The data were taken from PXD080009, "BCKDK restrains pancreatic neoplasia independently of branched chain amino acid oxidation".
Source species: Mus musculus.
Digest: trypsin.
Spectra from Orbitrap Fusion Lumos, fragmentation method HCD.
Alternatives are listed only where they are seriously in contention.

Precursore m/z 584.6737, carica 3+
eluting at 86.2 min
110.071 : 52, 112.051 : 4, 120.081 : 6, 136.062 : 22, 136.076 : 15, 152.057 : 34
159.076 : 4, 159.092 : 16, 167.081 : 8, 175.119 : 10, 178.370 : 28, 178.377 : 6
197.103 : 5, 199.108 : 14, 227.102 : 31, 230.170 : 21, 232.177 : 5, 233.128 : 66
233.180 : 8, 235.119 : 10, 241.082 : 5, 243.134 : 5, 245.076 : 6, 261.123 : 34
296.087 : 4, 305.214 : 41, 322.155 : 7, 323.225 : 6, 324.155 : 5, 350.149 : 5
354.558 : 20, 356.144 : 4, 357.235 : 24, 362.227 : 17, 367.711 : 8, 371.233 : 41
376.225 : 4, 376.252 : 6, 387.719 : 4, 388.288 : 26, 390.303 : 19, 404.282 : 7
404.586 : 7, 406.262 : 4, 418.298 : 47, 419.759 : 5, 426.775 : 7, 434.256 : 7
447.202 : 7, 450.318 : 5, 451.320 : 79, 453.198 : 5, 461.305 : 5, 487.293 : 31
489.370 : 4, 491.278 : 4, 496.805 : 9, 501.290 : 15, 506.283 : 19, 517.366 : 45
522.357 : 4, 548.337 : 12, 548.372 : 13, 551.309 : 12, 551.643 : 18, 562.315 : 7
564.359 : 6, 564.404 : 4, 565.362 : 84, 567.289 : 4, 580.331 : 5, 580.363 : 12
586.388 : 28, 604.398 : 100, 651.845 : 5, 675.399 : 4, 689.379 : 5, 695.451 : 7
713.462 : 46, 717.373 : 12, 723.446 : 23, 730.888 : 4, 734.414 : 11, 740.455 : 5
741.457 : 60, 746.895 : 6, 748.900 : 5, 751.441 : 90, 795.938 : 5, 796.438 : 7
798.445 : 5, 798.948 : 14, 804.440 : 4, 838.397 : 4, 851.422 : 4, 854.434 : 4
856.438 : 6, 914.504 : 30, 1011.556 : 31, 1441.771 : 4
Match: (tmtpro)-IVSHPYWNK(tmtpro) (99%)
Calculated mass: 1751.0016 Da
Precursor mass error: -1.3 ppm
Intensity explained: 64%
Bonds covered: 8 of 8
Protein match: Chymotrypsin-like elastase family member 1 (Cela1, Q91X79)
Taxon: Mus musculus
Identified fragments:
110.071	imm. H
136.076	imm. Y
159.092	imm. W
233.128	int(PY-CO)
235.119	int(HP)
261.123	int(PY)
305.214	cleaved tag
322.155	int(YW-CO)
350.149	int(YW)
362.227	b4-H2O++
367.711	y3-NH3++
371.233	b4++
376.225	y3++
390.303	a1
418.298	b1
419.759	b5++
447.202	int(PYW)
451.320	y1
489.370	a2
501.290	b6++
506.283	y5++
517.366	b2
548.337	y2-NH3
565.362	y2
586.388	b3-H2O
604.398	b3
713.462	a4
723.446	b4-H2O
734.414	y3-NH3
741.457	b4
751.441	y3
914.504	y4
1011.556	y5